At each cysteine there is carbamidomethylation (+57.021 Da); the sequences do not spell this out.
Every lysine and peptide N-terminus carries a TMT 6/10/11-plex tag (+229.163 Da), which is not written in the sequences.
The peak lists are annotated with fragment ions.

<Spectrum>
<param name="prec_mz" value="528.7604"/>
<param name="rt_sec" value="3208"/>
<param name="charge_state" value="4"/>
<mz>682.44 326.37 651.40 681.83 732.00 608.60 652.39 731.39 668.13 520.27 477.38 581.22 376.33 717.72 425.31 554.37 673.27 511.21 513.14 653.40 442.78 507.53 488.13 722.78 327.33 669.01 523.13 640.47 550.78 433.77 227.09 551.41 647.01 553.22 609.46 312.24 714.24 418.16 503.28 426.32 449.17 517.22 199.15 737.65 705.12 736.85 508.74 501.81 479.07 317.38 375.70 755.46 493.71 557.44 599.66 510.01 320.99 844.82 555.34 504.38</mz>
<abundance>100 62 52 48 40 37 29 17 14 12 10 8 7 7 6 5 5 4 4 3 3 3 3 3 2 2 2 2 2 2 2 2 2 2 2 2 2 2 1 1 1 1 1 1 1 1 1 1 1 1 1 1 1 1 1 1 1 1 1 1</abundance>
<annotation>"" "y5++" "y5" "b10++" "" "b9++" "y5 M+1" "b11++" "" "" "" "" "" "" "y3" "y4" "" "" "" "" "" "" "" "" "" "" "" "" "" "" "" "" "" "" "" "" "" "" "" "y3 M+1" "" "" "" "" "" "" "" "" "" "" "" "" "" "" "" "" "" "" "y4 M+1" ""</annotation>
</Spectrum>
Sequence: SSVHSEEDDFVPELHR
ID confidence: high, 99%
Elemental formula: C88[13C]4H139N24[15N]O32
Backbone bonds with an ion: 5 of 15
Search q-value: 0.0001
Protein match: Rho GTPase-activating protein 32 (ARHGAP32, A7KAX9)
Protein's organism: Homo sapiens
Order taken from the database: S1-D9, L14-R16

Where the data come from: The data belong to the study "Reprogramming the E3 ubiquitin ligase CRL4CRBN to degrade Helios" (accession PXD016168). Material from Homo sapiens was analysed. Sample conditions: run type: fraction series; strain: Jurkat; material: cells; health: T-cell acute lymphoblastic leukemia cell line; time: 4 hours; tmt channels: vehicle (DMSO) x3, ALV1 1 µM, ALV2 1 µM; fraction: 14. Cleaved with trypsin. The mass spectrometer used was Orbitrap Fusion Lumos, with CID as the fragmentation method. Fragment tolerance: 0.5 m/z.